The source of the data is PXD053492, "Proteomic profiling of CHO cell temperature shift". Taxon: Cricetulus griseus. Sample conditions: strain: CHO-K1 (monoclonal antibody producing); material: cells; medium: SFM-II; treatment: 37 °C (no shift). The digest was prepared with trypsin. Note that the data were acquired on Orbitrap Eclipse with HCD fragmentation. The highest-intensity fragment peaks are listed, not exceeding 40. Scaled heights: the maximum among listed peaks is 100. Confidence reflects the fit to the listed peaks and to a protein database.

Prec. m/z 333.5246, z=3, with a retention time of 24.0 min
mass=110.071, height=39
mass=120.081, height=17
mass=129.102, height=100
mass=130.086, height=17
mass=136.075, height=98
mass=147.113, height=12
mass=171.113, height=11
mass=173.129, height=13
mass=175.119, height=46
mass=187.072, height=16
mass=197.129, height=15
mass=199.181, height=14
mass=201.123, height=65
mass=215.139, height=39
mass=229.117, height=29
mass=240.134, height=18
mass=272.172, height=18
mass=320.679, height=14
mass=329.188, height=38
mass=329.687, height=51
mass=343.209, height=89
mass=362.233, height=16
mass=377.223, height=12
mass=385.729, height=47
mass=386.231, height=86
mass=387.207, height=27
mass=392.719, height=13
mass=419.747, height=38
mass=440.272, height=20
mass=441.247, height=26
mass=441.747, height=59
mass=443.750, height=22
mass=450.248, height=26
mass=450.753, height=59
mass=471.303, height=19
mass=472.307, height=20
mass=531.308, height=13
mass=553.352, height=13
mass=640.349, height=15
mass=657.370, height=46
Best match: VELGEKPAR
Match probability: 0.99
Other candidates: nothing close
Mods: none | Formula: C43H75N13O14 | Cleavages seen: 6 of 8 | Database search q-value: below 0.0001
Marked peaks:
175.119  y1
201.123  a2
229.117  b2
320.679  y6-NH3 2+
329.188  y6 2+
343.209  y3
385.729  y7 2+
441.247  y8-H2O 2+
450.248  y8 2+
471.303  y4
640.349  y6-NH3
657.370  y6